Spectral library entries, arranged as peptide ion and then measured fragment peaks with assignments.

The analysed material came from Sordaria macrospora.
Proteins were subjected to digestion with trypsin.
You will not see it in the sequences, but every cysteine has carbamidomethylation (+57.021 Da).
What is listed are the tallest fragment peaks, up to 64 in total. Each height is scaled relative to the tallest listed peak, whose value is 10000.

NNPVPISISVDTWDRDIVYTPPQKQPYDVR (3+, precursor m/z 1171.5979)
Peak: 244.163 / 144
Peak: 274.187 / 3940 = y2+
Peak: 283.139 / 479
Peak: 309.119 / 792 = b3-NH3+
Peak: 311.171 / 271 = int. NPV
Peak: 326.146 / 3186 = b3+
Peak: 363.164 / 270
Peak: 380.193 / 648 = y6-H2O++
Peak: 391.160 / 337
Peak: 397.219 / 1864 = a4+
Peak: 408.188 / 1111 = b4-NH3+
Peak: 425.214 / 1169 = b4+
Peak: 649.329 / 435 = y5+
Peak: 777.383 / 221 = y6+
Peak: 954.468 / 580
Peak: 988.015 / 534 = y16++
Peak: 1030.529 / 585
Peak: 1095.898 / 313
Peak: 1114.531 / 267
Peak: 1130.589 / 486 = y9+
Peak: 1189.116 / 362 = y19++
Peak: 1189.608 / 807
Peak: 1227.645 / 3533 = y10+
Peak: 1328.695 / 301 = y11+
Peak: 1329.676 / 176
Peak: 1339.641 / 257 = y22++
Peak: 1340.176 / 421
Peak: 1385.667 / 333
Peak: 1396.686 / 258
Peak: 1408.708 / 308
Peak: 1491.727 / 244 = y12+
Peak: 1492.755 / 228
Peak: 1496.750 / 134
Peak: 1506.741 / 101
Peak: 1523.261 / 243
Peak: 1536.265 / 708 = y26-NH3++
Peak: 1544.790 / 2079 = y26++
Peak: 1545.265 / 10000
Peak: 1590.799 / 177 = y13+
Peak: 1594.802 / 453
Peak: 1597.789 / 277
Peak: 1620.779 / 141
Peak: 1621.310 / 118
Peak: 1702.929 / 443
Peak: 1703.882 / 412 = y14+
Peak: 1705.862 / 113
Peak: 1818.914 / 232 = y15+
Peak: 1860.893 / 242
Peak: 1861.917 / 392
Peak: 1975.001 / 306 = y16+
Peak: 2286.059 / 203
Peak: 2814.344 / 283
Peak: 2815.363 / 943
Peak: 2878.398 / 1661 = y24+
Peak: 3284.661 / 2546 = y28+
Confidence: very strong, 99%

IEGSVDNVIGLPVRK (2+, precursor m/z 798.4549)
Peak: 129.102 / 879 = y1-H2O+
Peak: 136.076 / 1070
Peak: 147.112 / 1084 = y1+
Peak: 196.973 / 340
Peak: 215.139 / 2536 = a2+
Peak: 229.117 / 1109
Peak: 243.134 / 2772 = b2+
Peak: 249.159 / 520
Peak: 276.172 / 701
Peak: 277.154 / 870
Peak: 283.144 / 861
Peak: 294.181 / 7496
Peak: 300.155 / 815 = b3+
Peak: 311.138 / 790
Peak: 329.146 / 583 = int. VDN
Peak: 342.202 / 5794
Peak: 355.161 / 767
Peak: 369.176 / 1020 = b4-H2O+
Peak: 371.240 / 798
Peak: 376.187 / 353
Peak: 387.187 / 932 = b4+
Peak: 392.181 / 2085
Peak: 444.251 / 433
Peak: 457.244 / 3698
Peak: 458.262 / 331
Peak: 477.271 / 2033
Peak: 488.203 / 380
Peak: 499.335 / 9027 = y4+
Peak: 505.266 / 1888
Peak: 539.250 / 2082
Peak: 541.349 / 413
Peak: 570.328 / 5386
Peak: 572.269 / 370
Peak: 601.280 / 607 = b6+
Peak: 607.314 / 314
Peak: 612.422 / 936 = y5+
Peak: 624.345 / 570
Peak: 652.325 / 606
Peak: 654.436 / 464
Peak: 669.439 / 9156 = y6+
Peak: 677.399 / 1694 = y13++
Peak: 683.298 / 738
Peak: 685.359 / 1093
Peak: 698.305 / 663 = b7-NH3+
Peak: 701.312 / 318
Peak: 715.324 / 398 = b7+
Peak: 732.908 / 317 = y14-H2O++
Peak: 741.919 / 1327 = y14++
Peak: 769.373 / 323
Peak: 782.522 / 10000 = y7+
Peak: 789.453 / 497 = prec-H2O++
Peak: 796.382 / 678 = b8-H2O+
Peak: 801.400 / 469
Peak: 814.394 / 1518 = b8+
Peak: 881.592 / 1917 = y8+
Peak: 982.571 / 423
Peak: 984.497 / 591 = b10+
Peak: 995.636 / 4821 = y9+
Peak: 1110.662 / 6373 = y10+
Peak: 1209.736 / 2398 = y11+
Peak: 1296.759 / 920 = y12+
Peak: 1336.755 / 459 = y13-NH3+
Peak: 1353.793 / 5461 = y13+
Peak: 1482.833 / 1018 = y14+
Confidence: strong, 90%

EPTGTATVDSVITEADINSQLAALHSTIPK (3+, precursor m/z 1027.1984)
Peak: 226.155 / 1310 = y2-H2O+
Peak: 231.097 / 1246 = int. TE
Peak: 242.114 / 2408 = int. TGT-H2O
Peak: 244.165 / 9966 = y2+
Peak: 260.124 / 1096 = int. TGT
Peak: 284.124 / 1036 = int. VDS-H2O
Peak: 302.135 / 1307 = int. VDS
Peak: 310.140 / 1021 = b3-H2O+
Peak: 367.159 / 1307 = b4-H2O+
Peak: 417.161 / 1976 = int. TEAD
Peak: 422.204 / 916
Peak: 439.230 / 927 = int. LHST
Peak: 450.198 / 10000
Peak: 468.208 / 5146 = b5-H2O+
Peak: 484.240 / 1036
Peak: 521.236 / 4919
Peak: 530.248 / 1793
Peak: 539.245 / 2035 = b6-H2O+
Peak: 545.331 / 2126 = y5+
Peak: 604.270 / 1169
Peak: 622.283 / 4490
Peak: 640.292 / 2499 = b7-H2O+
Peak: 676.370 / 954
Peak: 682.388 / 5059 = y6+
Peak: 694.385 / 1105
Peak: 721.350 / 3755
Peak: 739.357 / 1561 = b8-H2O+
Peak: 795.478 / 2371 = y7+
Peak: 866.513 / 3491 = y8+
Peak: 937.545 / 6045 = y9+
Peak: 941.419 / 1198 = b10-H2O+
Peak: 1005.496 / 961
Peak: 1022.484 / 1069
Peak: 1023.510 / 1582
Peak: 1040.494 / 2087 = b11-H2O+
Peak: 1050.635 / 3103 = y10+
Peak: 1058.503 / 2341 = b11+
Peak: 1105.604 / 1021
Peak: 1118.577 / 1368
Peak: 1136.597 / 2030
Peak: 1153.580 / 1390 = b12-H2O+
Peak: 1162.624 / 1729
Peak: 1171.584 / 1926 = b12+
Peak: 1178.691 / 1449 = y11+
Peak: 1212.649 / 1633
Peak: 1254.619 / 2339 = b13-H2O+
Peak: 1263.168 / 2551
Peak: 1265.722 / 4348 = y12+
Peak: 1298.688 / 2047
Peak: 1364.690 / 936
Peak: 1379.764 / 8296 = y13+
Peak: 1492.863 / 1000 = y14+
Peak: 1493.838 / 2297
Peak: 1607.881 / 1076 = y15+
Peak: 1608.874 / 4072
Peak: 1678.910 / 1124 = y16+
Peak: 1679.892 / 1084
Peak: 1679.922 / 2310
Peak: 1680.902 / 1531
Peak: 1808.940 / 1881
Peak: 1908.999 / 2744 = y18+
Peak: 1910.015 / 4041 = y18+ M+1
Peak: 2022.082 / 3838 = y19+
Peak: 2306.169 / 1179 = y22-NH3+
Confidence: very strong, 99%

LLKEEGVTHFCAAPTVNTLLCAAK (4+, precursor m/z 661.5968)
Peak: 187.143 / 581 = int. TL-CO
Peak: 198.087 / 344 = int. NT-H2O
Peak: 199.108 / 627 = int. PT
Peak: 199.180 / 2367 = a2+
Peak: 214.118 / 339 = int. VN
Peak: 215.139 / 282 = int. TL
Peak: 216.097 / 881 = int. NT
Peak: 218.149 / 698 = y2+
Peak: 227.175 / 826 = b2+
Peak: 274.122 / 305 = int. LC
Peak: 289.186 / 1187 = y3+
Peak: 303.111 / 1139 = int. CAA
Peak: 311.170 / 242
Peak: 345.159 / 775 = int. LCA
Peak: 379.142 / 244 = int. FCA
Peak: 412.217 / 685 = int. PTVN
Peak: 416.195 / 347 = int. LCAA
Peak: 449.219 / 3557 = y4+
Peak: 484.308 / 383 = b4+
Peak: 562.300 / 7925 = y5+
Peak: 570.304 / 298
Peak: 580.259 / 418
Peak: 613.354 / 293 = b5+
Peak: 655.317 / 272
Peak: 672.319 / 433
Peak: 675.386 / 4900 = y6+
Peak: 679.345 / 388
Peak: 688.285 / 264
Peak: 701.356 / 251
Peak: 714.859 / 906
Peak: 719.401 / 296
Peak: 729.368 / 445
Peak: 769.440 / 271 = b7+
Peak: 776.430 / 2903 = y7+
Peak: 777.420 / 1465
Peak: 786.412 / 274
Peak: 805.900 / 358
Peak: 828.416 / 277
Peak: 868.438 / 294 = b16-H2O++
Peak: 870.479 / 319 = b8+
Peak: 872.464 / 3125 = y8-H2O+
Peak: 873.449 / 2842 = y8-NH3+
Peak: 877.459 / 290 = b16++
Peak: 890.476 / 5752 = y8+
Peak: 971.536 / 287 = y9-H2O+
Peak: 972.521 / 439 = y9-NH3+
Peak: 973.405 / 699
Peak: 989.532 / 439 = y9+
Peak: 1007.539 / 271 = b9+
Peak: 1102.447 / 1250
Peak: 1103.469 / 281
Peak: 1159.518 / 341
Peak: 1169.604 / 269
Peak: 1230.557 / 2979
Peak: 1231.543 / 637
Peak: 1282.519 / 345
Peak: 1314.636 / 1278 = b11+
Peak: 1385.668 / 390
Peak: 1385.688 / 3267 = b12+
Peak: 1428.650 / 334
Peak: 1456.727 / 10000 = b13+
Peak: 1457.710 / 1310
Peak: 1636.817 / 5347 = y15+
Peak: 1654.821 / 2722 = b15+
Confidence: very strong, 99%